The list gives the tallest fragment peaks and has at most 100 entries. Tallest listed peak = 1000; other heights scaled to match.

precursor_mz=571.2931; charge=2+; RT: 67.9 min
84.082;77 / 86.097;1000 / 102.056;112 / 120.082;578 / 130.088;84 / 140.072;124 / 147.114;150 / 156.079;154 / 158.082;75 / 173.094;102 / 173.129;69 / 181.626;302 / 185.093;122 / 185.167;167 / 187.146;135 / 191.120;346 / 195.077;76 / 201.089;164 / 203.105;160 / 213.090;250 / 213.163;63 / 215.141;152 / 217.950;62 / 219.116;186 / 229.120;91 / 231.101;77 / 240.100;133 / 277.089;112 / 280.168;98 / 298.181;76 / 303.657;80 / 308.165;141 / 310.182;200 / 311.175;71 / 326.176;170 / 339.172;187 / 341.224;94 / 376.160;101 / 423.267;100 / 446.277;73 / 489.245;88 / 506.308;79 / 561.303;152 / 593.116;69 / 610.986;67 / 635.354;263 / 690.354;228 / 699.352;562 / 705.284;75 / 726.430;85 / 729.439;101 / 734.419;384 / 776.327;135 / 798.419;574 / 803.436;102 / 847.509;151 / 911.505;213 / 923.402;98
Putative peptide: ETIVEM[Oxidation]IYK
How sure: confident
Could also be: n/a
Calculated mass: 1140.5737 Da
Mass error: -1.8 ppm
Cleavages seen: 6 of 8
Measured neutral mass: 1140.572 Da
Termini: one end was not made by the enzyme
Residues whose order the peaks leave open: E1-T2, E5-M6
Peak assignments: 84.082: imm K-NH3, 86.097: imm L/I, 102.056: a1, 130.088: y1-NH3, 147.114: y1, 203.105: a2, 213.090: b2-H2O, 231.101: b2, 310.182: y2, 326.176: b3-H2O, 376.160: VEM[Oxidation] internal, 423.267: y3, 489.245: IVEM[Oxidation] internal, 506.308: y4-CH4SO, 635.354: y5-CH4SO, 699.352: y5, 734.419: y6-CH4SO, 798.419: y6, 847.509: y7-CH4SO, 911.505: y7

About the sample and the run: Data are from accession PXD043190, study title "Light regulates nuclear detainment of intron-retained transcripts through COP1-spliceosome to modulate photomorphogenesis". The origin of the sample is Arabidopsis thaliana. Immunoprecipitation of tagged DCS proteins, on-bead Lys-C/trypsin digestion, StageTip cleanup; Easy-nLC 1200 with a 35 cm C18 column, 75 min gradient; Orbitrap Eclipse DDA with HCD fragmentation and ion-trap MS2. Recorded for this sample: genotype: DCS1 overexpression (YFP tag); treatment: immunoprecipitation bait DCS1 (YFP tag). The peptides come from proteins digested with trypsin. Ion dissociation was performed by HCD.